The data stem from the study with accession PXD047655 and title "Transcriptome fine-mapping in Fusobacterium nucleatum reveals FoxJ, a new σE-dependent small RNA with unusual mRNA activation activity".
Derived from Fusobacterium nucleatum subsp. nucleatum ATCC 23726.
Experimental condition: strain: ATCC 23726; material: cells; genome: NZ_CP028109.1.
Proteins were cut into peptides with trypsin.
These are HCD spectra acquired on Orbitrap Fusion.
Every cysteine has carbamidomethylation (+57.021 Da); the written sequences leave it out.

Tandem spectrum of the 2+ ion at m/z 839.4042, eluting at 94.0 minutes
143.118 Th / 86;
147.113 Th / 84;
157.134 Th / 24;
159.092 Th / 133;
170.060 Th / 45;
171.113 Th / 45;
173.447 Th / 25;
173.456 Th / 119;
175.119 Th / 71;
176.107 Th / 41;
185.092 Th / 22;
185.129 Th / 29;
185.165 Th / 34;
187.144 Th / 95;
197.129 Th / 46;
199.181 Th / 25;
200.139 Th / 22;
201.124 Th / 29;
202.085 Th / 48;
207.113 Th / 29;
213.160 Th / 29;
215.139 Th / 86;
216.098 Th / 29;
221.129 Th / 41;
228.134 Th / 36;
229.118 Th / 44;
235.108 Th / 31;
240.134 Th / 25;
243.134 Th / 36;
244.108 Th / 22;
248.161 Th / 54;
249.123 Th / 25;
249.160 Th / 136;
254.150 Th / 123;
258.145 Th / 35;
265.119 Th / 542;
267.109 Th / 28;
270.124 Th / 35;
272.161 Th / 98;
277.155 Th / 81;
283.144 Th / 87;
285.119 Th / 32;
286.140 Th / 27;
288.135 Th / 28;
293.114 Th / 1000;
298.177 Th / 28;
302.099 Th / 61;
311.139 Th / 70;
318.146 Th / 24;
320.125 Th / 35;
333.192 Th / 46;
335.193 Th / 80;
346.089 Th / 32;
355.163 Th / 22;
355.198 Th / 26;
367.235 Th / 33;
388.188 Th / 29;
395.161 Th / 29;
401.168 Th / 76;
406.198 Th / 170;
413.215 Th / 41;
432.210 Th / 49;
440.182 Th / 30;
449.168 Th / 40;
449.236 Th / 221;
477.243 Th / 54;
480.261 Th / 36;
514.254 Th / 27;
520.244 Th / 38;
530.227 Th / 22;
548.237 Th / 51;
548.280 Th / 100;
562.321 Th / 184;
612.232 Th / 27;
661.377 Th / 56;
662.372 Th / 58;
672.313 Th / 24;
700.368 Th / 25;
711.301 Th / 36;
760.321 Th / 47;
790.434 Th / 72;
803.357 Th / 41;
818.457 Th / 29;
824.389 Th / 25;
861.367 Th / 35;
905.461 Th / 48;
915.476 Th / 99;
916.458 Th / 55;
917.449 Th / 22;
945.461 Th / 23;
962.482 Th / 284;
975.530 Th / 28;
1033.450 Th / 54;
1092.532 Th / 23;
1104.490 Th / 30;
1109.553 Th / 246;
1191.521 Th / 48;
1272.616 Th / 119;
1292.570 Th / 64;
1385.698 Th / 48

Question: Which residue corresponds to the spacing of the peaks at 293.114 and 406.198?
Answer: A gap of 113.084 fits leucine or isoleucine (L/I), residue mass 113.084.

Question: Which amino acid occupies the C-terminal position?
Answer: Lysine, i.e. K.

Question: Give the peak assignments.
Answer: 147.113 [y1], 185.165 [int. VI-CO], 200.139 [int. IN-CO], 201.124 [int. EV-CO], 213.160 [int. VI], 215.139 [int. EI-CO], 228.134 [int. IN], 229.118 [int. EV], 243.134 [int. EI], 248.161 [y2], 249.160 [int. IY-CO], 265.119 [a2], 277.155 [int. IY], 283.144 [int. YF-CO], 293.114 [b2], 302.099 [int. GDE], 311.139 [int. YF], 320.125 [int. FGD], 335.193 [y3], 388.188 [b3-H2O], 401.168 [int. GDEV], 406.198 [b3], 432.210 [y4-NH3], 449.168 [int. FGDE], 449.236 [y4], 562.321 [y5], 790.434 [y7], 905.461 [y8], 945.461 [y9-NH3], 962.482 [y9], 1092.532 [y10-NH3], 1109.553 [y10], 1272.616 [y11], 1385.698 [y12]

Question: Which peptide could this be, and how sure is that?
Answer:
1. YEIYFGDEVINSTK [firm, 99%]

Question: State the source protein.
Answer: Chaperone protein HtpG (htpG, Q8RGH4), residues 205 to 218.

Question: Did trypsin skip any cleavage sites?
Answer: None.